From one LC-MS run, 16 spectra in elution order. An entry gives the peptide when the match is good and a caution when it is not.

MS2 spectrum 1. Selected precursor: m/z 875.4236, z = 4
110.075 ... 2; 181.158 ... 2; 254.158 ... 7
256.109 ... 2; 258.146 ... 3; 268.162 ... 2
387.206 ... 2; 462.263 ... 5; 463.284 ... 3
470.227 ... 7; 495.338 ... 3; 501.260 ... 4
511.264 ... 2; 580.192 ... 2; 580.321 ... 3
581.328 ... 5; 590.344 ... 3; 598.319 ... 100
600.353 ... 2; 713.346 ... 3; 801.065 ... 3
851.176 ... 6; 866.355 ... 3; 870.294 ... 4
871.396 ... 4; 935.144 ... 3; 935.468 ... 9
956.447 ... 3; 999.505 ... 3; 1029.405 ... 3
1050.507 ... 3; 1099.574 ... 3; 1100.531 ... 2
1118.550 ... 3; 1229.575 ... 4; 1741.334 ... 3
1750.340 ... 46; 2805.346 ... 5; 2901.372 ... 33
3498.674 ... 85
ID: RPLKPSRS(+79.97)DAADM(+15.99)LAQVESNHTVVSDPPEQK
Reliability: less likely, 30%
Other candidates: RPLKPS(+79.97)RSDAADM(+15.99)LAQVESNHTVVSDPPEQK [less likely, 25%]
The doubt is over which residue is modified.
Annotated peaks for the first candidate: y4 at 501.260, y5 at 598.319, y6 at 713.346, y10 at 1099.574, b2 at 254.158, b4 at 495.338, b26 at 2901.372, y2-NH3 at 258.146, b9-NH3 at 1100.531, b11-H3PO4^2 at 581.328, precursor at 3498.674

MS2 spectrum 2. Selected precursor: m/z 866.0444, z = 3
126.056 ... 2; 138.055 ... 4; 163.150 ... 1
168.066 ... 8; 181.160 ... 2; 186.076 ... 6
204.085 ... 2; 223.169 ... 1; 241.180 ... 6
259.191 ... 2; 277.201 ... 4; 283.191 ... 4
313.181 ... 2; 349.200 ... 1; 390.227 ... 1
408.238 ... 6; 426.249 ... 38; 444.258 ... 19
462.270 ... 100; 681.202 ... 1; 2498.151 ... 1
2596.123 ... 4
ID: RVDNGETISDTEGEFEHSAPT(+79.97)PK
Reliability: less likely, 30%
Other candidates: RVDNGETISDTEGEFEHS(+79.97)APTPK [less likely, 15%]; RVDNGETIS(+79.97)DTEGEFEHSAPTPK [less likely, 5%]
The doubt is over which residue is modified.
Annotated peaks for the first candidate: y3-H2O^2 at 204.085, precursor at 2596.123

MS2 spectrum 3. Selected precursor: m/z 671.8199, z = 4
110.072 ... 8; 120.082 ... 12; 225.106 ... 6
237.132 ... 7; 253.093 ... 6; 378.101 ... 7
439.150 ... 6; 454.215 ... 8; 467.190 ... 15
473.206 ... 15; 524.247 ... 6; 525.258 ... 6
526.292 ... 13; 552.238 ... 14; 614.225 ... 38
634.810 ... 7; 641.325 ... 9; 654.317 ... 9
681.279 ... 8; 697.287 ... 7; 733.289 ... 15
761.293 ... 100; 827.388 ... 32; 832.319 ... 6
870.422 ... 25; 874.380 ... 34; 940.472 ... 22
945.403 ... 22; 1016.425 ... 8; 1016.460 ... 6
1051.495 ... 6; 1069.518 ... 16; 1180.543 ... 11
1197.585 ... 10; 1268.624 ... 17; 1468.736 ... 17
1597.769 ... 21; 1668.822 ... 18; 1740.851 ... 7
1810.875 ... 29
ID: VHDDM(+15.99)FLAAAESLAQEIGEDHLEK
Reliability: almost certain, 99%
Molecular formula: C115H178N30O42S
Theoretical neutral mass: 2683.2436 Da
Order not shown by the fragments: V1-H2, S12-L13, G18-E19, H21-K24
Annotated peaks: y4 at 526.292, y5 at 641.325, y7 at 827.388, y8 at 940.472, y9 at 1069.518, y10 at 1197.585, y11 at 1268.624, y11^2 at 634.810, y13 at 1468.736, y14 at 1597.769, y15 at 1668.822, y16^2 at 870.422, y17 at 1810.875, b2 at 237.132, b4 at 467.190, b5 at 614.225, b6 at 761.293, b7 at 874.380, b8 at 945.403, b8^2 at 473.206, b9 at 1016.460, y9-H2O at 1051.495, y10-NH3 at 1180.543, int HD at 253.093, imm(H) at 110.072, imm(F) at 120.082

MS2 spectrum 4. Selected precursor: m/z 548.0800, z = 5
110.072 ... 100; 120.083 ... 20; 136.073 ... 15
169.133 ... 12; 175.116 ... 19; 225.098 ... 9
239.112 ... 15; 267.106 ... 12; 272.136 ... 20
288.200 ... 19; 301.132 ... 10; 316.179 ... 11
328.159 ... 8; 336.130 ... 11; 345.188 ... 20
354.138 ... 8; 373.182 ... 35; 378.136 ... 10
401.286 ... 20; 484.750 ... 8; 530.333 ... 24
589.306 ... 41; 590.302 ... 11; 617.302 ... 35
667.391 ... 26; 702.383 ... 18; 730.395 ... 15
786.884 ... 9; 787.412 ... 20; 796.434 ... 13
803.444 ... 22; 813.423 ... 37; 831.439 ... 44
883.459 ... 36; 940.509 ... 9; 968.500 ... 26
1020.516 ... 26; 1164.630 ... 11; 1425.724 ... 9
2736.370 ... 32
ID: RDTPFLTHPVFNQYHSEHELLR
Reliability: almost certain, 99%
Molecular formula: C124H182N36O35
Theoretical neutral mass: 2735.3568 Da
Order not shown by the fragments: R1-D2, P4-F5, P9-V10, F11-N12, Q13-Y14
Annotated peaks: y1 at 175.116, y2 at 288.200, y3 at 401.286, y4 at 530.333, y5 at 667.391, y6 at 796.434, y7 at 883.459, y8 at 1020.516, y12^2 at 786.884, y14^3 at 590.302, b2 at 272.136, b3 at 373.182, b5 at 617.302, b6 at 730.395, b7 at 831.439, b8 at 968.500, b8^2 at 484.750, b10 at 1164.630, b12 at 1425.724, b7-H2O at 813.423, a3 at 345.188, a7 at 803.444, a8 at 940.509, precursor at 2736.370, int HS at 225.098, int YH at 301.132, imm(H) at 110.072, imm(F) at 120.083, imm(Y) at 136.073

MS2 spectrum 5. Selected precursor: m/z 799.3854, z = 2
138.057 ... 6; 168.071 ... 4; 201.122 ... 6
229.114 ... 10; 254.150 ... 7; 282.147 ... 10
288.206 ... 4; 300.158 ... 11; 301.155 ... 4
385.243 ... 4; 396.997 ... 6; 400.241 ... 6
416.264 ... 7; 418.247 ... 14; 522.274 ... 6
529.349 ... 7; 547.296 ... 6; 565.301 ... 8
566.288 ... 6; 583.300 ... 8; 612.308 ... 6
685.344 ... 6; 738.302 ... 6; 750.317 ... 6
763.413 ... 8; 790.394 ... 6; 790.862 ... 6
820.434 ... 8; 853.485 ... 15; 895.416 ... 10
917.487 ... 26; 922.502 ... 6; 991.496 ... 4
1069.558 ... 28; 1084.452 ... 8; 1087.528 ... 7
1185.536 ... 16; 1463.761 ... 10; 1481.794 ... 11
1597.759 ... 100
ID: EVALTS(+79.97)PGSM(+15.99)LQLR
Reliability: highly likely, 85%
Other candidates: EVALT(+79.97)SPGSM(+15.99)LQLR [less likely, 15%]
The doubt is over which residue is modified.
Molecular formula: C64H113N18O25PS
Theoretical neutral mass: 1596.7583 Da
Order not shown by the fragments: E1-V2, T5-S6, S9-M10, L13-R14
Annotated peaks for the first candidate: y2 at 288.206, y3 at 416.264, y4 at 529.349, y6 at 763.413, y7 at 820.434, y8 at 917.487, y10 at 1185.536, y12^2 at 685.344, b2 at 229.114, b3 at 300.158, b3-H2O at 282.147, b6-H3PO4 at 583.300, a2 at 201.122, precursor-H2O^2 at 790.394, precursor-NH3^2 at 790.862, int VALT at 385.243

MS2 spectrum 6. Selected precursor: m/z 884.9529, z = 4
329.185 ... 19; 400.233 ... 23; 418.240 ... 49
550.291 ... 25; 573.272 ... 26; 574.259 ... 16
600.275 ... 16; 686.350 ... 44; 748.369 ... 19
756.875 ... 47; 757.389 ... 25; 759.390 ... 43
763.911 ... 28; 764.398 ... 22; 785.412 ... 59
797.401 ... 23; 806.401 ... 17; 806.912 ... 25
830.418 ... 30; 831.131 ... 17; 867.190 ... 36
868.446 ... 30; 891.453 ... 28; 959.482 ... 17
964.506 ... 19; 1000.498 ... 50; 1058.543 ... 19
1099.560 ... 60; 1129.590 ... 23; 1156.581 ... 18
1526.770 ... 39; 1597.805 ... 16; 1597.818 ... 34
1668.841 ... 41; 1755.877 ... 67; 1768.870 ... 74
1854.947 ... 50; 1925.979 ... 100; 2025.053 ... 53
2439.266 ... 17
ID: RSVDDLVTNVGGGGGGAVAVSAAPAASAAVEAPKEEEK
Reliability: highly likely, 90%
Molecular formula: C148H246N44O56
Theoretical neutral mass: 3535.7754 Da
Order not shown by the fragments: R1-D5, T8-N9, G12-A17, P24-A28, P33-K38
Annotated peaks: y6 at 759.390, y7 at 830.418, y8 at 959.482, y9 at 1058.543, y10 at 1129.590, y15 at 1526.770, y16 at 1597.805, y17 at 1668.841, y18 at 1755.877, y19 at 1854.947, y20 at 1925.979, y21 at 2025.053, b5 at 573.272, b6 at 686.350, b7 at 785.412, b9 at 1000.498, b10 at 1099.560, b10^2 at 550.291, b11 at 1156.581, b17^2 at 756.875, b18^2 at 806.401, b20^2 at 891.453, b8-H2O at 868.446, b17-NH3^2 at 748.369, b18-H2O^2 at 797.401, int AVSA at 329.185

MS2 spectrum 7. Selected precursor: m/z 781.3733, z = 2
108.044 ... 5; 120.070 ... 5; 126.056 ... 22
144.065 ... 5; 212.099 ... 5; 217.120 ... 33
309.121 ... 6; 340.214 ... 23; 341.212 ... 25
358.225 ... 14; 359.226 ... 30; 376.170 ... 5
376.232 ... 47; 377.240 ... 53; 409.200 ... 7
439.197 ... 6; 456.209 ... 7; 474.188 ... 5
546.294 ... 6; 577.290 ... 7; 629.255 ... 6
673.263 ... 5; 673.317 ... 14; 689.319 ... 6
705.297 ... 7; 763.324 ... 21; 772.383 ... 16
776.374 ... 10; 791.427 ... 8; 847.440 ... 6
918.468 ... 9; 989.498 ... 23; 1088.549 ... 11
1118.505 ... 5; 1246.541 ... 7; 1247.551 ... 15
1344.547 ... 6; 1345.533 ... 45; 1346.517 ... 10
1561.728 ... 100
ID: NPDFVAAATEAVGGDK
Reliability: highly likely, 90%
Molecular formula: C67H104N18O25
Theoretical neutral mass: 1560.7420 Da
Order not shown by the fragments: N1-P2, D3-F4, T9-E10, A11-K16
Annotated peaks: y6 at 546.294, y8 at 776.374, y10 at 918.468, y11 at 989.498, y12 at 1088.549, b2 at 212.099, b3-H2O at 309.121, precursor-H2O^2 at 772.383

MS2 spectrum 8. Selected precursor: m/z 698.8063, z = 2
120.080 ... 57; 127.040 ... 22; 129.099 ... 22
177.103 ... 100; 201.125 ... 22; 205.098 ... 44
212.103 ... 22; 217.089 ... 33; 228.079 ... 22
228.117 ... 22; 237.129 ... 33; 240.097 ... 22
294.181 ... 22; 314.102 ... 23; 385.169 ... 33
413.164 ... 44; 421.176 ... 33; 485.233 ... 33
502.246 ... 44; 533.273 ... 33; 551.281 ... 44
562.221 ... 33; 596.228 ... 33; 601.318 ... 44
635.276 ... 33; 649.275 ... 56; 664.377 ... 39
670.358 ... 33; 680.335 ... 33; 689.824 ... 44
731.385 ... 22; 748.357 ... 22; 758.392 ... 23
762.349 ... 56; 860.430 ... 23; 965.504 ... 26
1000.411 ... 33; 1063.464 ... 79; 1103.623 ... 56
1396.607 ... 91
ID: GFESDVLSTS(+79.97)FK
Reliability: more likely than not, 75%
Other candidates: GFESDVLST(+79.97)SFK [less likely, 20%]
The doubt is over which residue is modified.
Annotated peaks for the first candidate: y2 at 294.181, y4 at 562.221, y6 at 762.349, y9 at 1063.464, b2 at 205.098, b4 at 421.176, b6 at 635.276, b7 at 748.357, y5-H3PO4 at 551.281, y6-H3PO4 at 664.377, y9-H3PO4 at 965.504, a2 at 177.103, precursor at 1396.607, imm(F) at 120.080

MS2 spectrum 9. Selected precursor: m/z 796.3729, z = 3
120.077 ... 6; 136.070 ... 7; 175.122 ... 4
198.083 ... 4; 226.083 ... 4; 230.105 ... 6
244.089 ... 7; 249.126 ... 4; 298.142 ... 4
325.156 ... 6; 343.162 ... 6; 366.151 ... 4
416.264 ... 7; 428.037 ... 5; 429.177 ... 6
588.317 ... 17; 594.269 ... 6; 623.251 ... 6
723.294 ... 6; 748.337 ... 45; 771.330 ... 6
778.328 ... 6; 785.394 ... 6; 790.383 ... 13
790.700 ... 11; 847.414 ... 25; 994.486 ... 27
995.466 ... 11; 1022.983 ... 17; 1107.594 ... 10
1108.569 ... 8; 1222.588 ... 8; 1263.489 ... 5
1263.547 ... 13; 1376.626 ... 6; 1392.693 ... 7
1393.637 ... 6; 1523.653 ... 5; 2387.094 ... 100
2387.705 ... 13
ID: QDVSQEGNHGLDIFVC(+57.02)GDQIR
Reliability: almost certain, 99%
Molecular formula: C99H155N31O36S
Theoretical neutral mass: 2386.0972 Da
Order not shown by the fragments: Q1-D2, S4-H9, G10-L11, D12-I13, G17-D18, Q19-I20
Annotated peaks: y1 at 175.122, y3 at 416.264, y5 at 588.317, y6 at 748.337, y7 at 847.414, y8 at 994.486, y10 at 1222.588, y12 at 1392.693, y18^2 at 1022.983, b2 at 244.089, b3 at 343.162, b13 at 1393.637, b2-H2O at 226.083, b3-H2O at 325.156, b12-NH3 at 1263.547, b13-NH3 at 1376.626, b14-NH3 at 1523.653, precursor-H2O^3 at 790.383, precursor-NH3^3 at 790.700, int GNHG at 366.151, int QEGN at 429.177

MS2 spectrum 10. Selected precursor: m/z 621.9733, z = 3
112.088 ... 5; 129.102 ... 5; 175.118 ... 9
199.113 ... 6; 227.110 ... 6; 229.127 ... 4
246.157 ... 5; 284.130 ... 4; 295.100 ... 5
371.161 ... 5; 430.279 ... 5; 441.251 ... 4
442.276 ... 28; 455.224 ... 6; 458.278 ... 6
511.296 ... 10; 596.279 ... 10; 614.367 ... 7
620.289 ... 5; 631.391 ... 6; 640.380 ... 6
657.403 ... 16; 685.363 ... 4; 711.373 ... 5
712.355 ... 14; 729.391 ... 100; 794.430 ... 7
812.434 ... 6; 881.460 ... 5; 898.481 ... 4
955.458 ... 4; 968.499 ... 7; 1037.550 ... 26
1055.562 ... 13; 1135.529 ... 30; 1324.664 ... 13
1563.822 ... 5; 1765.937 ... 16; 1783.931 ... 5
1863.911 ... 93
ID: RSTLVGDPEGSRS(+79.97)PVAR
Reliability: highly likely, 95%
Other candidates: RSTLVGDPEGS(+79.97)RSPVAR [less likely, 5%]
The doubt is over which residue is modified.
Molecular formula: C73H127N26O29P
Theoretical neutral mass: 1862.9000 Da
Order not shown by the fragments: R1-L4, V5-G6, P8-E9, G10-S13, P14-V15
Annotated peaks for the first candidate: y1 at 175.118, y2 at 246.157, y4 at 442.276, y8^2 at 455.224, y10 at 1135.529, b4 at 458.278, b6 at 614.367, b7 at 729.391, y2-NH3 at 229.127, y5-H3PO4 at 511.296, y10-H3PO4 at 1037.550, b2-NH3 at 227.110, b4-NH3 at 441.251, b7-H2O at 711.373, b7-NH3 at 712.355, b13-H3PO4 at 1324.664, a4 at 430.279, precursor at 1863.911, imm(R-NH3) at 112.088

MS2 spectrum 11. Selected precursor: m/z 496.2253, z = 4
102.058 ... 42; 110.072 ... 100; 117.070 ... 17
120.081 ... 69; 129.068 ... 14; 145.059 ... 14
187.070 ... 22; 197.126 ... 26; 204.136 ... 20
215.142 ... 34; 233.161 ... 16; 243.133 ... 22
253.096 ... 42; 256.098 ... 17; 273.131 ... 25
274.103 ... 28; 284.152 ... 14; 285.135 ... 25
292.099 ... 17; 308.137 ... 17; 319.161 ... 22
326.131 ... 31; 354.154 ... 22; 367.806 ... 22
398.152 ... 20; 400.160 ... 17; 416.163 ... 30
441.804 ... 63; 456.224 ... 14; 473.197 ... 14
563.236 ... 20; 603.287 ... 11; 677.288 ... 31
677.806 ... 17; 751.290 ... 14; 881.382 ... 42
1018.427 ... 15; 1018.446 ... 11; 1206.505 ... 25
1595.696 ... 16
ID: SGELEIFGMHYDFHDGK
Reliability: almost certain, 99%
Molecular formula: C89H124N22O28S
Theoretical neutral mass: 1980.8676 Da
Order not shown by the fragments: S1-G2, E5-I6, G8-M9, Y11-D12, G16-K17
Annotated peaks: y2 at 204.136, y3 at 319.161, y4 at 456.224, y5 at 603.287, y7 at 881.382, y8 at 1018.446, y10 at 1206.505, y11^2 at 677.288, y13 at 1595.696, b2 at 145.059, b3 at 274.103, int GMH at 326.131, int DFH at 400.160, int FGMH at 473.197, imm(H) at 110.072, imm(F) at 120.081

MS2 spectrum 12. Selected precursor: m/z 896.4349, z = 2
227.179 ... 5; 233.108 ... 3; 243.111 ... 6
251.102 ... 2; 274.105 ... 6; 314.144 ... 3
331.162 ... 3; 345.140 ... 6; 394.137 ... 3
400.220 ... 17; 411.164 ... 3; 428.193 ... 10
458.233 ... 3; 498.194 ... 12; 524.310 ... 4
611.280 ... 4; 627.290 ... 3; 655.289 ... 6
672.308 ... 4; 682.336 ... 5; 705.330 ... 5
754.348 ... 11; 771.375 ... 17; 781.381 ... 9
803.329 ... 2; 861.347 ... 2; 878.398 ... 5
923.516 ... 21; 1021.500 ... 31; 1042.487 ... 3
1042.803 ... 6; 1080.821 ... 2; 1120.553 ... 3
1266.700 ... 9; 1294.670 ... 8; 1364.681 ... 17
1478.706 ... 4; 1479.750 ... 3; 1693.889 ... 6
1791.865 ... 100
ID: ANQNPFVPLEALPSS(+79.97)K
Reliability: about even, 55%
Other candidates: ANQNPFVPLEALPS(+79.97)SK [less likely, 30%]
The doubt is over which residue is modified.
Annotated peaks for the first candidate: y4 at 498.194, y5 at 611.280, y9 at 1021.500, y10 at 1120.553, y12 at 1364.681, y13 at 1478.706, b3 at 314.144, b4 at 428.193, b6 at 672.308, b7 at 771.375, b12 at 1294.670, y4-H3PO4 at 400.220, y9-H3PO4 at 923.516, y12-H3PO4 at 1266.700, b4-NH3 at 411.164, b6-NH3 at 655.289, b7-NH3 at 754.348, precursor at 1791.865

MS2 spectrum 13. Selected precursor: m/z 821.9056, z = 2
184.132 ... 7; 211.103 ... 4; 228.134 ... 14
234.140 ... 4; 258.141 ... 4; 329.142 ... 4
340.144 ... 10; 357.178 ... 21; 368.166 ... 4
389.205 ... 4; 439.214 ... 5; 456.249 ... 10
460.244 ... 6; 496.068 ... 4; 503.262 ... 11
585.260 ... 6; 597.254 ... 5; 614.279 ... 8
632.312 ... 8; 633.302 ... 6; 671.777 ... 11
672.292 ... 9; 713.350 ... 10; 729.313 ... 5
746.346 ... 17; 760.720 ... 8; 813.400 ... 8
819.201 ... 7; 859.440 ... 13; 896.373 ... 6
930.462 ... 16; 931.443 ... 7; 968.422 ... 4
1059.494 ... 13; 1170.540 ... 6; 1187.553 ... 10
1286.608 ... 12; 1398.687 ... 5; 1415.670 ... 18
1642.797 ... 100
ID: VQEVQEAINENNQK
Reliability: almost certain, 99%
Molecular formula: C67H111N21O27
Theoretical neutral mass: 1641.7958 Da
Order not shown by the fragments: V1-Q2, N11-K14
Annotated peaks: y4 at 503.262, y5 at 632.312, y6 at 746.346, y7 at 859.440, y8 at 930.462, y9 at 1059.494, y10 at 1187.553, y11 at 1286.608, y12 at 1415.670, b2 at 228.134, b3 at 357.178, b4 at 456.249, b6 at 713.350, y2-NH3 at 258.141, y5-H2O at 614.279, y6-NH3 at 729.313, y10-NH3 at 1170.540, b3-NH3 at 340.144, b4-NH3 at 439.214, precursor-NH3^2 at 813.400

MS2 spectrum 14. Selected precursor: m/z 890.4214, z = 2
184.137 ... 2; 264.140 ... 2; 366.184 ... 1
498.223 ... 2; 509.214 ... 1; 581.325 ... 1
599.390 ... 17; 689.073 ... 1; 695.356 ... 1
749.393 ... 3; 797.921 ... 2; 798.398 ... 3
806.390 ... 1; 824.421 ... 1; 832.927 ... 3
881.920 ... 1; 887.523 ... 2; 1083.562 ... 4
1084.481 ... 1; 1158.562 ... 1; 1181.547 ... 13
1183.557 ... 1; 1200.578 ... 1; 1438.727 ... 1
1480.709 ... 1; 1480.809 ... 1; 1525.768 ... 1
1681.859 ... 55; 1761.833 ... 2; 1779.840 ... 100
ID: SPPSIVNESSGQVS(+79.97)RR
Reliability: highly likely, 85%
Molecular formula: C69H119N24O29P
Theoretical neutral mass: 1778.8312 Da
Order not shown by the fragments: S1-V6, N7-E8, S9-Q12, S14-R16
Annotated peaks: y3 at 498.223, b6 at 581.325, b8 at 824.421, b12 at 1183.557, y13-H2O at 1480.709, y14-H3PO4^2 at 749.393, y15-H3PO4^2 at 797.921, b8-H2O at 806.390, precursor-NH3^2 at 881.920, precursor at 1779.840

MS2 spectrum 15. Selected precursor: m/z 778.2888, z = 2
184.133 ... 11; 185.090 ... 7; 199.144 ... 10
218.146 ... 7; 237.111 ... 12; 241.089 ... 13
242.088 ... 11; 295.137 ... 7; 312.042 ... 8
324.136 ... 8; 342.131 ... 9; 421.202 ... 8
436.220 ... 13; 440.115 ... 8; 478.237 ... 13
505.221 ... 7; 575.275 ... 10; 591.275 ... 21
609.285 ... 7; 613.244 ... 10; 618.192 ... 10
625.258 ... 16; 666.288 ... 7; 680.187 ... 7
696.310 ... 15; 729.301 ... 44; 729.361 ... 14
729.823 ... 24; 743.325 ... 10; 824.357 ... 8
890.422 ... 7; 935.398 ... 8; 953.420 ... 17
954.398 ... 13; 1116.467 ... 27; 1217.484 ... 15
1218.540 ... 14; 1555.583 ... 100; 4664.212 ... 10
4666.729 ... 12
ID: S(+79.97)GNTYEQAM(+15.99)MEAK
Reliability: more likely than not, 80%
Other candidates: S(+79.97)GNTYEQAMM(+15.99)EAK [less likely, 5%]
The doubt is over which residue is modified.
Annotated peaks for the first candidate: y2 at 218.146, y4 at 478.237, y5 at 625.258, y6 at 696.310, y7 at 824.357, y8 at 953.420, y9 at 1116.467, y11^2 at 666.288, b4 at 440.115, y8-H2O at 935.398, b3-H3PO4 at 241.089, precursor-H3PO4^2 at 729.301, precursor at 1555.583

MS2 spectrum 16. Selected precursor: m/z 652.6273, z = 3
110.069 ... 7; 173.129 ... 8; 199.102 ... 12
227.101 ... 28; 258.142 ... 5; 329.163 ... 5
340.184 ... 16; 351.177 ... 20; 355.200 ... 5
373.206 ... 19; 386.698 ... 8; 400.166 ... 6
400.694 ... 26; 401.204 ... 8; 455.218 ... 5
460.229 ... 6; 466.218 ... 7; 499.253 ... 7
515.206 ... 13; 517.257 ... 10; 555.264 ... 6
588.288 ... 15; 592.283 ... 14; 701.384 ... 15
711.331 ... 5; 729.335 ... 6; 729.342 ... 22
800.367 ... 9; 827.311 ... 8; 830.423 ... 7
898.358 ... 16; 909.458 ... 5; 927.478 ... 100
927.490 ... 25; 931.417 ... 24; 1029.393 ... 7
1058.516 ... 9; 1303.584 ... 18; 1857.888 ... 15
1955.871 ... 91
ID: TVS(+79.97)HGQHAMPELAGSPEK
Reliability: highly likely, 85%
Other candidates: T(+79.97)VSHGQHAMPELAGSPEK [less likely, 15%]
The doubt is over which residue is modified.
Molecular formula: C79H127N24O30PS
Theoretical neutral mass: 1954.8608 Da
Order not shown by the fragments: T1-H7, G14-S15, P16-K18
Annotated peaks for the first candidate: y3 at 373.206, y5 at 517.257, y6 at 588.288, y7 at 701.384, y8 at 830.423, y9 at 927.478, y10 at 1058.516, b7 at 827.311, b8 at 898.358, b9 at 1029.393, b9^2 at 515.206, y2-H2O at 258.142, y3-H2O at 355.200, y5-H2O at 499.253, y9-H2O at 909.458, b6-H3PO4 at 592.283, b7-H3PO4 at 729.342, b8-H3PO4 at 800.367, b8-H3PO4^2 at 400.694, b9-H3PO4 at 931.417, b9-H3PO4^2 at 466.218, a2 at 173.129, precursor at 1955.871, int PE at 227.101, int PEL at 340.184, imm(H) at 110.069

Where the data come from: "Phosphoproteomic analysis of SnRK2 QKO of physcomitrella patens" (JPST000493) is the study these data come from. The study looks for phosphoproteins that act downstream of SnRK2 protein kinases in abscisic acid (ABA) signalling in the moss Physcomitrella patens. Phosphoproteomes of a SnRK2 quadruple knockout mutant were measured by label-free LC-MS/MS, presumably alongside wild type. Sample details: organism: Physcomitrella patens. Enzyme: trypsin. Analysis was carried out on TripleTOF 5600.